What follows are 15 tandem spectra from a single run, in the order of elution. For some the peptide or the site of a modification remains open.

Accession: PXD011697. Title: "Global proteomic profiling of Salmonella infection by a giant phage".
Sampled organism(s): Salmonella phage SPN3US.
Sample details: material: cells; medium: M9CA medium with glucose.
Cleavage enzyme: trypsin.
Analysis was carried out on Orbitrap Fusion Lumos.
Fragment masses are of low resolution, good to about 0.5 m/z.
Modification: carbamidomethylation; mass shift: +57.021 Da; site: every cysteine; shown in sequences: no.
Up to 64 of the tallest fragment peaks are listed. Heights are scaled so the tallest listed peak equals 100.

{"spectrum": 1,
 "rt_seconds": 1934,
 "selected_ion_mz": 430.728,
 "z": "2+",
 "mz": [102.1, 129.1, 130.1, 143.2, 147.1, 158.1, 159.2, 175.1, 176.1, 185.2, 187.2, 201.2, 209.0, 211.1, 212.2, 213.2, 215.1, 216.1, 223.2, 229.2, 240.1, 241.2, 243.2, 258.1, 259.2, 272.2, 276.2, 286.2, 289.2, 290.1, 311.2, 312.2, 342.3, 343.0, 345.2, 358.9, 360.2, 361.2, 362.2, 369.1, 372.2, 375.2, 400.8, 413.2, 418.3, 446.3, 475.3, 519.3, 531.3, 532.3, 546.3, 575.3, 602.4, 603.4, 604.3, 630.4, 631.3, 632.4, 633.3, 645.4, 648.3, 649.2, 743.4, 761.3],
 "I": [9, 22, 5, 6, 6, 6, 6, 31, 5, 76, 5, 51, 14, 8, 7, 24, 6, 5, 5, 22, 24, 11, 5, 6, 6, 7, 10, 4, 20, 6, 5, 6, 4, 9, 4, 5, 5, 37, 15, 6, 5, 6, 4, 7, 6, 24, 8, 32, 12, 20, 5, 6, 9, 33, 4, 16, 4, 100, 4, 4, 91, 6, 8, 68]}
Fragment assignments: [(175.1, "y1+ +R"), (276.2, "y2+ +T"), (375.2, "y3+ +V"), (446.3, "y4+ +A"), (575.3, "y5+ +E"), (632.4, "y6+ +G"), (761.3, "y7+ +E"), (229.2, "b2+ +VE"), (286.2, "b3+ +G"), (158.1, "y1-NH3+"), (743.4, "y7-H2O+"), (211.1, "b2-H2O+"), (201.2, "a2+"), (633.3, "y6+ M+1")]
Suggested sequence: VEGEAVTR 0.98
Formula: C35H61N11O14
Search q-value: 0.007
Precursor neutral mass: 859.441 Da

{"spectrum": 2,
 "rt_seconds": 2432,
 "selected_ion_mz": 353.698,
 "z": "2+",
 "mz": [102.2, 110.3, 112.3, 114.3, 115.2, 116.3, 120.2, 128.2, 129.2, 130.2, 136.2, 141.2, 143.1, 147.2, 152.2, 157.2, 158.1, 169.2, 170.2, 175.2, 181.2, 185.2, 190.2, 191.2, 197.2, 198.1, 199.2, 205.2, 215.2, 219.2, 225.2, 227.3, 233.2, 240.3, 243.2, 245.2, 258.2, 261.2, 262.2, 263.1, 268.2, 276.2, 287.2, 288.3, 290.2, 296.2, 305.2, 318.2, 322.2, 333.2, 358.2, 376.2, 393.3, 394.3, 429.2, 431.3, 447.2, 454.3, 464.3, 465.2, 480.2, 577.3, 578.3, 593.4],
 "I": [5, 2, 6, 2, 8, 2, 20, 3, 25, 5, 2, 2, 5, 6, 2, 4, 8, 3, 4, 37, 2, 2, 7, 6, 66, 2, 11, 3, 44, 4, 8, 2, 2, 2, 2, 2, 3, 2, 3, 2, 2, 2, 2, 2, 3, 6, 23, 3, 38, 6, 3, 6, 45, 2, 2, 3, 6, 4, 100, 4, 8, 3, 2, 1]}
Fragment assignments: no ion series assigned
Suggested sequence: no reliable match
Precursor neutral mass: 705.381 Da

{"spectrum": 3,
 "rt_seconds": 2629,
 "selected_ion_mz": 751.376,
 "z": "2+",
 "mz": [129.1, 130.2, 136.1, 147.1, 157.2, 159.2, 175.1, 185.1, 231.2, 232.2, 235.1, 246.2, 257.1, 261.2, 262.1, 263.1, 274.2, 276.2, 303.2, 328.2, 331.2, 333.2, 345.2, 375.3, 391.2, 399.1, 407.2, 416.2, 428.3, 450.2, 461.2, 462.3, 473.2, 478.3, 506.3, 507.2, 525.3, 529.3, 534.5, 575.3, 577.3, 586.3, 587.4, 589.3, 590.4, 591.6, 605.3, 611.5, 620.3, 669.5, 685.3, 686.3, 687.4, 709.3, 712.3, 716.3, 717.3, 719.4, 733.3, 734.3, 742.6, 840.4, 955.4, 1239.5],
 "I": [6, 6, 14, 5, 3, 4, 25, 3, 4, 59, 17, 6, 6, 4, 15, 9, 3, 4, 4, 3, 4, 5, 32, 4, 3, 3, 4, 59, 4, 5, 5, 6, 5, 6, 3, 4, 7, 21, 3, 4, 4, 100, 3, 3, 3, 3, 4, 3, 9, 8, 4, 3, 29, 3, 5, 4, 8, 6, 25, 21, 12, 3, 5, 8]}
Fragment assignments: [(175.1, "y1+ +R"), (232.2, "y2+ +G"), (331.2, "y3+ +V"), (428.3, "y4+ +P"), (575.3, "y5+ +M(+15.99)"), (586.3, "b5+"), (157.2, "y1-H2O+"), (129.1, "a1+"), (742.6, "prec-H2O++"), (587.4, "b5+ M+1")]
Suggested sequence: RTLQSDEPM(+15.99)PVGR 0.20 or YLSPEIYKACEK as its M+1 isotope 0.15 or something else 0.65
Precursor neutral mass: 1500.737 Da

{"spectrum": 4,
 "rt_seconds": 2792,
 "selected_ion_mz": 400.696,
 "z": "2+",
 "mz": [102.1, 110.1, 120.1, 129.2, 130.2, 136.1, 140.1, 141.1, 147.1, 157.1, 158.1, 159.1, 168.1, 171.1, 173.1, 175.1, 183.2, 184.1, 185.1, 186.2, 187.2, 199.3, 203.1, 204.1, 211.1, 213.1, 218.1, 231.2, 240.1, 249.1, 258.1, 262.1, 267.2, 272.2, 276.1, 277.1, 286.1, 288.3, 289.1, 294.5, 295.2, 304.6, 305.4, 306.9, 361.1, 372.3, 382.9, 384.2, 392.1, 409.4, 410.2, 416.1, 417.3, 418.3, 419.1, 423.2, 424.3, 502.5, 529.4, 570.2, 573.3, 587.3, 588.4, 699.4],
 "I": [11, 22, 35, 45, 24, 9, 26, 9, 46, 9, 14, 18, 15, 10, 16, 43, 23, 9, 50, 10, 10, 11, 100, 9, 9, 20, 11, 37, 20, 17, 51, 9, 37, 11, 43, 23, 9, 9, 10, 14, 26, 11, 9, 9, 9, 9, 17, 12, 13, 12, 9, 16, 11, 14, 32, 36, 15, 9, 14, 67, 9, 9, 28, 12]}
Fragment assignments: no ion series assigned
Suggested sequence: no peptide assigned
Precursor neutral mass: 799.377 Da

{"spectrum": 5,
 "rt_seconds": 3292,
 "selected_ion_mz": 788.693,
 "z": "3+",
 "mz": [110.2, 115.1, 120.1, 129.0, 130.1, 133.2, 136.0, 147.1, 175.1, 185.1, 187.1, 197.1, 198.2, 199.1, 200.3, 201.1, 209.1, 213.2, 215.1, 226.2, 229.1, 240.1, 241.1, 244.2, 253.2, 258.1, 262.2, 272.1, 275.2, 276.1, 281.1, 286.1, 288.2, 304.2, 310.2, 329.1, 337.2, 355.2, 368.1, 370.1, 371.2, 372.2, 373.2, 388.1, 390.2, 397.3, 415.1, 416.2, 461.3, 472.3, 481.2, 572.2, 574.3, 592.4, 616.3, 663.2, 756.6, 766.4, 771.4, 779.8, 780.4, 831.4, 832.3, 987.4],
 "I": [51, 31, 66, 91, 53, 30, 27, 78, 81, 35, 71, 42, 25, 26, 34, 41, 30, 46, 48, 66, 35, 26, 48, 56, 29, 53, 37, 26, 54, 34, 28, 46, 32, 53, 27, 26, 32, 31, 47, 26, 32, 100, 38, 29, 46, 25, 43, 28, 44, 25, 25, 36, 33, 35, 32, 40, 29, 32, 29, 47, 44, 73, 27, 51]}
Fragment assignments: no ion series assigned
Suggested sequence: unknown
Precursor neutral mass: 2363.057 Da

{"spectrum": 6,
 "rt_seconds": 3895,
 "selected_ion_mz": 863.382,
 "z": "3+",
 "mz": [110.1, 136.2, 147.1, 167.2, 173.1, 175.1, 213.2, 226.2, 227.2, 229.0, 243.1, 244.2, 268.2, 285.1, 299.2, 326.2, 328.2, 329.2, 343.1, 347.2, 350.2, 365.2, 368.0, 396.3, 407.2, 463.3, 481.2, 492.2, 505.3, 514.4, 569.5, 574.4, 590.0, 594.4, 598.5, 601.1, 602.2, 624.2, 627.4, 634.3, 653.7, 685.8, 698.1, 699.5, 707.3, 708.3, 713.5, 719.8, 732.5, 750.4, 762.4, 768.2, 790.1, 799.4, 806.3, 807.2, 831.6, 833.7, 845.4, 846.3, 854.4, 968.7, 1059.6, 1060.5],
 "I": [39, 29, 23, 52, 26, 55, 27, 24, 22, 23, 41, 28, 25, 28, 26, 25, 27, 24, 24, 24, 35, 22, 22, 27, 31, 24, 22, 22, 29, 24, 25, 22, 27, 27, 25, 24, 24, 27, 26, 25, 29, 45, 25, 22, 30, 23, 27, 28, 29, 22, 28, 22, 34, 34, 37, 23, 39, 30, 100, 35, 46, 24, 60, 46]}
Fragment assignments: no ion series assigned
Suggested sequence: unidentified
Precursor neutral mass: 2587.124 Da

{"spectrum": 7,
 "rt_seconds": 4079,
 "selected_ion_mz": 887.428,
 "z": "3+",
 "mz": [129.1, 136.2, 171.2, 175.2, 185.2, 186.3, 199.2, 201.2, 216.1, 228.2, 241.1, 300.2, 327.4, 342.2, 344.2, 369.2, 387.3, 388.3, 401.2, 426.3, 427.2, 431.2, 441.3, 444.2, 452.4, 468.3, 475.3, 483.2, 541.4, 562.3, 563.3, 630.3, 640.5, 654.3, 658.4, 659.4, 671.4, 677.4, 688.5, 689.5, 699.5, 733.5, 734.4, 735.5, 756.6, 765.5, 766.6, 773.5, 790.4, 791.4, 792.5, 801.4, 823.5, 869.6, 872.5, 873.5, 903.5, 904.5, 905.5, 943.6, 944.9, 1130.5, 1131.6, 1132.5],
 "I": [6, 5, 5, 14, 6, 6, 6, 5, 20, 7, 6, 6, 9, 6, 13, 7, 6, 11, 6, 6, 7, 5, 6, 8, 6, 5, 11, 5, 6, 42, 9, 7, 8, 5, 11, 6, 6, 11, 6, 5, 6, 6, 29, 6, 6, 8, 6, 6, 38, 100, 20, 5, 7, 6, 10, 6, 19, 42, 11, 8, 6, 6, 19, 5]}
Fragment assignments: no ion series assigned
Suggested sequence: no confident match
Precursor neutral mass: 2659.262 Da

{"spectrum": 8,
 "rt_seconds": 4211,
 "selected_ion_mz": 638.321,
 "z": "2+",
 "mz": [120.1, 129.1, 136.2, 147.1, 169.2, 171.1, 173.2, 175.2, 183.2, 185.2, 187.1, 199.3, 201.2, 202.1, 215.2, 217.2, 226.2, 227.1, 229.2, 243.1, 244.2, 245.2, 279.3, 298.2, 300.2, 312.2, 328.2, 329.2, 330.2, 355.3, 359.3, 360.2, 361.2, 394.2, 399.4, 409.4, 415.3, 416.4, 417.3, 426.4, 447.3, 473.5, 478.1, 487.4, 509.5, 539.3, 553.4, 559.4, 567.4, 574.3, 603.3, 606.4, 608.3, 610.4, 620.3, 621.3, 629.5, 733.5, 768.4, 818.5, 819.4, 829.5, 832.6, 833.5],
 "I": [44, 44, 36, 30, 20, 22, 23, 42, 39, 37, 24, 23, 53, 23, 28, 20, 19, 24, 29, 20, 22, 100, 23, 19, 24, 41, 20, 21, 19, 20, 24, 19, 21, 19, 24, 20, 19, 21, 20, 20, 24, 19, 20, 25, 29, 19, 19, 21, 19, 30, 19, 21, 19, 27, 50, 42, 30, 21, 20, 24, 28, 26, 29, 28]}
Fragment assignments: no ion series assigned
Suggested sequence: no reliable match
Precursor neutral mass: 1274.627 Da

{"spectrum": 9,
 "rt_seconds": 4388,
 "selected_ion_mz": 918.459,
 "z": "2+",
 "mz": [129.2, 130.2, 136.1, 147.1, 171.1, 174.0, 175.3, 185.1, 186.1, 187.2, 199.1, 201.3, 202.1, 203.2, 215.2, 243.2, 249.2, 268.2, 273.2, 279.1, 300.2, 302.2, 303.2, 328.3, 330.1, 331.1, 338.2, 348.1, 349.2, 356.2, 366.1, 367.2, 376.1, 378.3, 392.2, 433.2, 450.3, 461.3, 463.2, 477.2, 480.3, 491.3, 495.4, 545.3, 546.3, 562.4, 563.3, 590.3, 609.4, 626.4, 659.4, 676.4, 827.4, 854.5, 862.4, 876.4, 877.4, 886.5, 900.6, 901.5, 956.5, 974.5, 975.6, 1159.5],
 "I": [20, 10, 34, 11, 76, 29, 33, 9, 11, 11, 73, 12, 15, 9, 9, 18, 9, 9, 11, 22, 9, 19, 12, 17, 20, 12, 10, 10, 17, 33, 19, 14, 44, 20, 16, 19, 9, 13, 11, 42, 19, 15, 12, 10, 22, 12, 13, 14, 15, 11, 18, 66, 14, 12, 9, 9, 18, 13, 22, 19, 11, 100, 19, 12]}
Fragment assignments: no ion series assigned
Suggested sequence: unidentified
Precursor neutral mass: 1834.903 Da

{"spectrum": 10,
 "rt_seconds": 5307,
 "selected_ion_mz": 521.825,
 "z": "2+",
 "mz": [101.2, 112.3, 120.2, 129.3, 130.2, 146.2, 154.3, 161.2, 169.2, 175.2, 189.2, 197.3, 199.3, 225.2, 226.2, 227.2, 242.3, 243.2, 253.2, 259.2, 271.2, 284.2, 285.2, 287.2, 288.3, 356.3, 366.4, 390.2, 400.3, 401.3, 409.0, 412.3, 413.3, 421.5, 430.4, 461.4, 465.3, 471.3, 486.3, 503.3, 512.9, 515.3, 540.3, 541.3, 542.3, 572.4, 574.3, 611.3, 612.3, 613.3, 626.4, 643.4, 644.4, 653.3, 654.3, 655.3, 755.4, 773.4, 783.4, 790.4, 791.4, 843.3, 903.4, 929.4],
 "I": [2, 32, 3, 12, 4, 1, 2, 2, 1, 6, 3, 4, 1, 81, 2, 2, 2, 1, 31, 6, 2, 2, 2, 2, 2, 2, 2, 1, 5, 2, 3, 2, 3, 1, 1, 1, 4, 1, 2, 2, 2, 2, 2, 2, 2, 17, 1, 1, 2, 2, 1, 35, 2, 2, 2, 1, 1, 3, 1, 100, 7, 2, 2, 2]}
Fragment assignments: no ion series assigned
Suggested sequence: unidentified
Precursor neutral mass: 1041.635 Da

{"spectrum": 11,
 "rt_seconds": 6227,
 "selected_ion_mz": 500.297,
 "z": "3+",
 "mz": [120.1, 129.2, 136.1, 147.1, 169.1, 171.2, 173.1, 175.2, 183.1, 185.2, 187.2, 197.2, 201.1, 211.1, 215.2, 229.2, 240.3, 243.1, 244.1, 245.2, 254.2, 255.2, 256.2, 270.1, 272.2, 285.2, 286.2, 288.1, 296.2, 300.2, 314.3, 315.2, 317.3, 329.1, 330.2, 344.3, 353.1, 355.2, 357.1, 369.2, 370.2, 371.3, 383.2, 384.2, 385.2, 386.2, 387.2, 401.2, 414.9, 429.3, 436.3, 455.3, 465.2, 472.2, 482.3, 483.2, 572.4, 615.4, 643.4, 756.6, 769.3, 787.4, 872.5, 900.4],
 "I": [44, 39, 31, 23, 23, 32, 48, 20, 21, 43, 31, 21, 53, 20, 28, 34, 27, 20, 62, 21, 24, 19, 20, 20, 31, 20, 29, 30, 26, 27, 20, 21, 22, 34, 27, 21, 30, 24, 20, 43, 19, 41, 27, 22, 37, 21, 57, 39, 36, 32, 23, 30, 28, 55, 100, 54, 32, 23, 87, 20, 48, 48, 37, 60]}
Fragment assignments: no ion series assigned
Suggested sequence: unassigned
Precursor neutral mass: 1497.869 Da

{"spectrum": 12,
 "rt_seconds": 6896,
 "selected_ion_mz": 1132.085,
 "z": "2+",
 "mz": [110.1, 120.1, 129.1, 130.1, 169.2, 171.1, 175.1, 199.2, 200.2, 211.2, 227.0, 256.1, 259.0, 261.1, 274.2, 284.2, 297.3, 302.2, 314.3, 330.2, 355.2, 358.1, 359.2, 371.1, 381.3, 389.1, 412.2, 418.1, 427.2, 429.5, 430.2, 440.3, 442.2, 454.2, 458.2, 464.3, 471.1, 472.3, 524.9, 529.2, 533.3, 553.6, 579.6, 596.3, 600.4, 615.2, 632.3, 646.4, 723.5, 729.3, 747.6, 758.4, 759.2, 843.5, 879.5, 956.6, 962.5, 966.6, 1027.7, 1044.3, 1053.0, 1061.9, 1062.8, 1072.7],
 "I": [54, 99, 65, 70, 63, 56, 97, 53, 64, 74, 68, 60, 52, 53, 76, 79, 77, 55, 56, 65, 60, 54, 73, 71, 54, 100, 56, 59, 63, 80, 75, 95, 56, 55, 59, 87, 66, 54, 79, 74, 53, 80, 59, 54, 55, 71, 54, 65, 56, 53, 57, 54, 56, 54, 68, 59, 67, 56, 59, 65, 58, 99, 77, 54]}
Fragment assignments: no ion series assigned
Suggested sequence: not identified
Precursor neutral mass: 2262.155 Da

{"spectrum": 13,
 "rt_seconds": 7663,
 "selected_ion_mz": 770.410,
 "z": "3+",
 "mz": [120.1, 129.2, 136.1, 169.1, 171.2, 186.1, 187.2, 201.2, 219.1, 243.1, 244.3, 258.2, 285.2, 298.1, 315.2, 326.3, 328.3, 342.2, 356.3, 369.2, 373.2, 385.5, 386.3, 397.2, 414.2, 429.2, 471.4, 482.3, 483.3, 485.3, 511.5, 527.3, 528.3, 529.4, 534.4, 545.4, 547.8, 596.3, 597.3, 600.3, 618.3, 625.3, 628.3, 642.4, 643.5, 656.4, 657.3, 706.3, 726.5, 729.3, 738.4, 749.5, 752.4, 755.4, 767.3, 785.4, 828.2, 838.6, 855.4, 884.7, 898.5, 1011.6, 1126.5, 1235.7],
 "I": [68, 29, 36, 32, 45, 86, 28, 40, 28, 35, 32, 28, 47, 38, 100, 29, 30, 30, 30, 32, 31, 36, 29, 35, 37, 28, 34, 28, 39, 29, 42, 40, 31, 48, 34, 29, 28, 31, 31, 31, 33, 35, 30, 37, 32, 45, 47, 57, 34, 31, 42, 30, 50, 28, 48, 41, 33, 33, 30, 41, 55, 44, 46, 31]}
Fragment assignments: no ion series assigned
Suggested sequence: unassigned
Precursor neutral mass: 2308.208 Da

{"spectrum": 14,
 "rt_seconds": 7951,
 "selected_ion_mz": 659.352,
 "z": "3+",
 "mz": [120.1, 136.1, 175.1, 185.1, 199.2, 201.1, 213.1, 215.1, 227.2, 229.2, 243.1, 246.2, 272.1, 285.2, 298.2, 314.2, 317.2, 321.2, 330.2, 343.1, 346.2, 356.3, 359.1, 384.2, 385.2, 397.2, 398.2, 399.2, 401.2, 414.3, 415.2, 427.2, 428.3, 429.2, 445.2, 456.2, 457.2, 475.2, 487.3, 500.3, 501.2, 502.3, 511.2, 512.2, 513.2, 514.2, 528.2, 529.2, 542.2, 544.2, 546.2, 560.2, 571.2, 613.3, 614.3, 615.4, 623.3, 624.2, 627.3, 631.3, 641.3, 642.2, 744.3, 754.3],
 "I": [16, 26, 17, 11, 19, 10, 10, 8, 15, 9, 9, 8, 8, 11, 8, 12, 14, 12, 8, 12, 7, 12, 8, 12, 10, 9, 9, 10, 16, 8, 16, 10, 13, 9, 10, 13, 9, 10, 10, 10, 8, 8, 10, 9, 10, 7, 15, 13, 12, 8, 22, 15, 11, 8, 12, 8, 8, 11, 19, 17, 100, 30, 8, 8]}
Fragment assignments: no ion series assigned
Suggested sequence: unidentified
Precursor neutral mass: 1975.034 Da

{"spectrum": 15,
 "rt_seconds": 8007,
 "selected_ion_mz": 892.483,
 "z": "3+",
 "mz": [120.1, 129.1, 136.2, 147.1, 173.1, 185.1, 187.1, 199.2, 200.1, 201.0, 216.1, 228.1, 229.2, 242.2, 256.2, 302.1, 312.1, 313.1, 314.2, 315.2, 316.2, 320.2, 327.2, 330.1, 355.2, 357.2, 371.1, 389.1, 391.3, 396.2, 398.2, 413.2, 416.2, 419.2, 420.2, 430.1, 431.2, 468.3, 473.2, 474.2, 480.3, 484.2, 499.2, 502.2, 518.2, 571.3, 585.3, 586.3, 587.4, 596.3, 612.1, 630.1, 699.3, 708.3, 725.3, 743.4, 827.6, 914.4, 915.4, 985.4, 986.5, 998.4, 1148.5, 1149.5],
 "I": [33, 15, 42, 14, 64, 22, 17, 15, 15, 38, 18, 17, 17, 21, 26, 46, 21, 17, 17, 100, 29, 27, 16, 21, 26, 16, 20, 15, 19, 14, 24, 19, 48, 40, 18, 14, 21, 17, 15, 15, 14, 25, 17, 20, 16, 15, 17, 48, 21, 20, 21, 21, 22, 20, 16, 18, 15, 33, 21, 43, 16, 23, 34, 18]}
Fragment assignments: no ion series assigned
Suggested sequence: unidentified
Precursor neutral mass: 2674.427 Da